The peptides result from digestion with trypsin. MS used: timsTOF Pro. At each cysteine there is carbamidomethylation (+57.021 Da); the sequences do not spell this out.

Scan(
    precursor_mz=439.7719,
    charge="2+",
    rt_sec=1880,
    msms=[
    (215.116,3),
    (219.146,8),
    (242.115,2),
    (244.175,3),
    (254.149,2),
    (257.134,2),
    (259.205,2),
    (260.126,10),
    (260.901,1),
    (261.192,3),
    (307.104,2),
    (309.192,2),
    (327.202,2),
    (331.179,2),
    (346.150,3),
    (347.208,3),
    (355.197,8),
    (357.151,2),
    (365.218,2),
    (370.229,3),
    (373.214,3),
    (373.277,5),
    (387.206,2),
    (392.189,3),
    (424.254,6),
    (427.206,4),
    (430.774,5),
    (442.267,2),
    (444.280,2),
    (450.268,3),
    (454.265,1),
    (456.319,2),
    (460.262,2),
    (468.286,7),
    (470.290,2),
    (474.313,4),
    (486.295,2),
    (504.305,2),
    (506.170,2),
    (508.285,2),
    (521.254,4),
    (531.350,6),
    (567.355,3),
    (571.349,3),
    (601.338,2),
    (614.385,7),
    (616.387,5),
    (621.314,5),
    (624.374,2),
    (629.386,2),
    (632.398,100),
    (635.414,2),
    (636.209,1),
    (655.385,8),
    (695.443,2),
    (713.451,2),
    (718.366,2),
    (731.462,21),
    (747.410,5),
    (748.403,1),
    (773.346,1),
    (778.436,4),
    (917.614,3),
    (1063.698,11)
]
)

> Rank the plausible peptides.
FVTGTILK, 99%

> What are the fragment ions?
a2 at 219.146, int TGT-H2O at 242.115, int TGT at 260.126, y3 at 373.277, b4-H2O at 387.206, precursor-H2O++ at 430.774, y4-H2O at 456.319, y5 at 531.350, b6-H2O at 601.338, y6-H2O at 614.385, y6 at 632.398, y7-H2O at 713.451, y7 at 731.462